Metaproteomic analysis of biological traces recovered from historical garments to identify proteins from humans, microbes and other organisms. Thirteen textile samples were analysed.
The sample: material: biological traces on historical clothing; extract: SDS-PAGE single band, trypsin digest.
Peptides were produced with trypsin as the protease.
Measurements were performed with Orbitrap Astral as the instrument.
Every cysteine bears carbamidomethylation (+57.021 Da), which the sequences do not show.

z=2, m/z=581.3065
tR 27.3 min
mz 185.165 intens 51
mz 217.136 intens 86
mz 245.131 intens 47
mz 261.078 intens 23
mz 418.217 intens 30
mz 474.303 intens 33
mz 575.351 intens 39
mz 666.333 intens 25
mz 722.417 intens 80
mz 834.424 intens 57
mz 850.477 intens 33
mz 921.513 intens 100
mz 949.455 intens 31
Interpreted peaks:
185.165 a2
418.217 y3
666.333 y5
834.424 y7
949.455 y8
Best match: VIDPAFTWGR
Chance of being right: 0.90
Lower-ranked matches: nothing close
Monoisotopic mass: 1160.5978 Da | Precursor mass error: +0.5 ppm | Backbone bonds with an ion: 4 of 9 | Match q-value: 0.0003 | Neutral mass: 1160.598 Da | Stretches of unproven order: V1-I2, P4-A5, F6-T7, W8-R10